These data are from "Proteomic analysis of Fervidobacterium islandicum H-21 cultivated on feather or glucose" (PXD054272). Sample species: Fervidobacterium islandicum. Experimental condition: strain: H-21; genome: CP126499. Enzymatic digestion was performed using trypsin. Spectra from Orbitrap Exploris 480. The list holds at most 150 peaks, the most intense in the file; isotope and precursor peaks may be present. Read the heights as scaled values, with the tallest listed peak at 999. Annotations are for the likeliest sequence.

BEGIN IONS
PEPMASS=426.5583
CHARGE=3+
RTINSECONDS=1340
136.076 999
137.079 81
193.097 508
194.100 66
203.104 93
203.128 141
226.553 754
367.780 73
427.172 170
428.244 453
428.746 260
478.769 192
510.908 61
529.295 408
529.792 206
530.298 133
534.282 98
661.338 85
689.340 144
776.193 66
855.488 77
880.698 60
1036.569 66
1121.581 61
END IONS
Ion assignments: 136.076: immonium Y | 137.079: immonium Y isotope | 193.097: a2 | 194.100: a2 isotope | 203.104: internal TT | 428.244: y7^2 | 428.746: y7^2 isotope | 478.769: y8^2 | 529.295: y9^2 | 529.792: y9^2 isotope | 530.298: y9^2 2nd isotope | 855.488: y7
Shortlist:
* GYTTPEAIRNR, probability 90%
Mods: none; Explained intensity: 66%; From protein: S8 family serine peptidase (NA23_05775, A0AAI8CLQ9); Protein positions: 394-404; Organism: Fervidobacterium islandicum